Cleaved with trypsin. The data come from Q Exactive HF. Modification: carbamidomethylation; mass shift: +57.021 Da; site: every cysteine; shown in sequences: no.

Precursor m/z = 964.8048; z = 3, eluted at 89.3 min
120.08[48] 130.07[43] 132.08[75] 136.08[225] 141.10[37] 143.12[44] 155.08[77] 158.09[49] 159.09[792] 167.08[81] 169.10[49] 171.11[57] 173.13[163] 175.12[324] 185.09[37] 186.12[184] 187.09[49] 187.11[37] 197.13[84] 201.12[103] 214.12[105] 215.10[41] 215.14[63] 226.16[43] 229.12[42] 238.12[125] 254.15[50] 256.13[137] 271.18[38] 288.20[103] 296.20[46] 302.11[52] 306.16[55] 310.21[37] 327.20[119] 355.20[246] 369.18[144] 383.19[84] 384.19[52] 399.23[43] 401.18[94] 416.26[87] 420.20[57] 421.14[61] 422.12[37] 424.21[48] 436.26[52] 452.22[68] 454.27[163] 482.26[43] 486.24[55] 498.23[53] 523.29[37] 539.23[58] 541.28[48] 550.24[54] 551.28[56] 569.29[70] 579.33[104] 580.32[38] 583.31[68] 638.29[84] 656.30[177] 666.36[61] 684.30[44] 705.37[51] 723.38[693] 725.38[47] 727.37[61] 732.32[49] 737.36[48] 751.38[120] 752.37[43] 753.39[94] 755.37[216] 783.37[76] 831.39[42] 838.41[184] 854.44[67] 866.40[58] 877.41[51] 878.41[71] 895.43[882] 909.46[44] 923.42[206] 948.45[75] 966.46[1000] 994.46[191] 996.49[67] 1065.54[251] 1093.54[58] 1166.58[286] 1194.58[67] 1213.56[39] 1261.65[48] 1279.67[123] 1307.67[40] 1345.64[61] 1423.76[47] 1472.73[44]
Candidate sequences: no reliable match